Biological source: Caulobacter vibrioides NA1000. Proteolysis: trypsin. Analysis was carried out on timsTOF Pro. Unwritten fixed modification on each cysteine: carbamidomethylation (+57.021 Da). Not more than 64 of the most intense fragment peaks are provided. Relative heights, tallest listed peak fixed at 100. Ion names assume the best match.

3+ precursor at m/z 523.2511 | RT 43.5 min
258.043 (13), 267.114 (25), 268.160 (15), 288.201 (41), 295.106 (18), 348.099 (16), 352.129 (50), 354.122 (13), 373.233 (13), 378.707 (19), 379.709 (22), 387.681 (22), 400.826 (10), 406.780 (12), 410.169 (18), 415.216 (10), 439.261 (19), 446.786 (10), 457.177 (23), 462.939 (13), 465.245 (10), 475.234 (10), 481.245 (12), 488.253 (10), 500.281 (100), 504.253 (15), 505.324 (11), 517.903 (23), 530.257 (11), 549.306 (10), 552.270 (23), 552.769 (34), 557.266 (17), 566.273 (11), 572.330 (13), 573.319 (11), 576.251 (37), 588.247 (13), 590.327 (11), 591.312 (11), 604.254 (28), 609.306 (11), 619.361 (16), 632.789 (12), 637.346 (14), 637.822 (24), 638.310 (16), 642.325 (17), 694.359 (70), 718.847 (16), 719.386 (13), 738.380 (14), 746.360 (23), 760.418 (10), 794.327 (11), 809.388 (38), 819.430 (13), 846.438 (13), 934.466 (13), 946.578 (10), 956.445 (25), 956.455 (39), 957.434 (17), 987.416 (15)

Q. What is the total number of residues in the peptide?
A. Peptide length = 13 residues.

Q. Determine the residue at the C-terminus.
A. Arginine, i.e. R.

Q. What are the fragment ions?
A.
288.20: y2 +LR
500.28: y4 +PD
637.35: y5 +H
694.36: y6 +G
809.39: y7 +D
956.46: y8 +F
552.27: y9++ +F
718.85: y12++ +YGI
295.11: b2 +MY
352.13: b3 +G
267.11: a2
410.17: int FFD
465.25: int GIFF
481.25: int YGIF

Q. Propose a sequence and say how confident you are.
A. MYGIFFDGHPDLR, 99%

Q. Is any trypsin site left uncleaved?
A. No site was missed.